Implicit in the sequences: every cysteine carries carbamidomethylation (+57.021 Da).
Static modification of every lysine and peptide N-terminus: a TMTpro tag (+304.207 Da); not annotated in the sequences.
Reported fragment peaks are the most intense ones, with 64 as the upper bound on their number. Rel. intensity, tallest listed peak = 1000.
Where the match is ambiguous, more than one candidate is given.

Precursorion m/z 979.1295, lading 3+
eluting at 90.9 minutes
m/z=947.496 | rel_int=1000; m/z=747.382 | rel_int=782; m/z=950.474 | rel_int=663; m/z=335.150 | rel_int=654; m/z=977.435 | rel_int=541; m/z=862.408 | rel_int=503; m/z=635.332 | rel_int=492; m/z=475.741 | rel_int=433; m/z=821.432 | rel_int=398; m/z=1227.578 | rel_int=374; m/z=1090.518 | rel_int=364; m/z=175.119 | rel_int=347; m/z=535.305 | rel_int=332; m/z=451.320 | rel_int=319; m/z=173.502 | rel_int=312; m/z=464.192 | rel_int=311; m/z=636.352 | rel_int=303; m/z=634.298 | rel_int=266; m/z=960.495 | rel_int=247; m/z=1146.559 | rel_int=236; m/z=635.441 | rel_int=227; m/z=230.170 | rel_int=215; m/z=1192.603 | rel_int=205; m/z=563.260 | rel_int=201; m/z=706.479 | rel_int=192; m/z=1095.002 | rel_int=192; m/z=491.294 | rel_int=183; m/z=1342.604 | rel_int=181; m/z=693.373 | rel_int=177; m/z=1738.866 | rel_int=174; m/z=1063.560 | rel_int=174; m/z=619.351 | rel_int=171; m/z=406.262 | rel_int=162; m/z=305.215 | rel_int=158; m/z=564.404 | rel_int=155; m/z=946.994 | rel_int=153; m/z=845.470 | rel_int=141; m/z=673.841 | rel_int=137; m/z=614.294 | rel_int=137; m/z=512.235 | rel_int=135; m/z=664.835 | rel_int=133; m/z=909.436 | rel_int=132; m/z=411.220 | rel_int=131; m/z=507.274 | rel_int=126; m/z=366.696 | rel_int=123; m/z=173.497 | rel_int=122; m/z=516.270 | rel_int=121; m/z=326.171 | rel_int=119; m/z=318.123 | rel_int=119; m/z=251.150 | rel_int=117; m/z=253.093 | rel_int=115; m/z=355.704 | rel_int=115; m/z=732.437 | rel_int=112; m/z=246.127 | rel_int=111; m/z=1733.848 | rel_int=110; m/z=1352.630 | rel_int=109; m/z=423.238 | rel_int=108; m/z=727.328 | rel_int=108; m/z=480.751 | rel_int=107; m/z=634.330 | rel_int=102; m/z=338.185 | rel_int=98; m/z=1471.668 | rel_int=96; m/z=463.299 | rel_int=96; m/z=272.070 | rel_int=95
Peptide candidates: {"TETGQELECLQDHLDDLAVECR": 0.99}
Monoisotopic mass: 2934.3660 Da; Error: +0.2 ppm; Source protein: Golgi apparatus protein 1 (Glg1, Q62638); Organism: Rattus norvegicus; Measured neutral mass: 2934.367 Da
Explained peaks: 175.119 y1+, 251.150 internal HL, 253.093 internal DH, 305.215 cleaved tag, 318.123 y2-NH3+, 335.150 y2+, 406.262 b1+, 464.192 y3+, 535.305 b2+, 563.260 y4+, 614.294 y10++, 634.298 y5+, 636.352 b3+, 693.373 b4+, 727.328 y12-NH3++, 747.382 y6+, 821.432 b5+, 862.408 y7+, 950.474 b6+, 977.435 y8+, 1063.560 b7+, 1090.518 y9+, 1095.002 b16++, 1192.603 b8+, 1227.578 y10+, 1342.604 y11+, 1352.630 b9+

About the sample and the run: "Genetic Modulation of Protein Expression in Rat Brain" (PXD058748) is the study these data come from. The biological material was derived from Rattus norvegicus. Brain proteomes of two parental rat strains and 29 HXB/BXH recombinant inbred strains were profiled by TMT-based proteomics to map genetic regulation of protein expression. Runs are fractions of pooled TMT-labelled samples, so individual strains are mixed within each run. Sample details: material: whole brain. The peptides result from digestion with trypsin. Fragmentation by HCD; spectra measured on Orbitrap Fusion.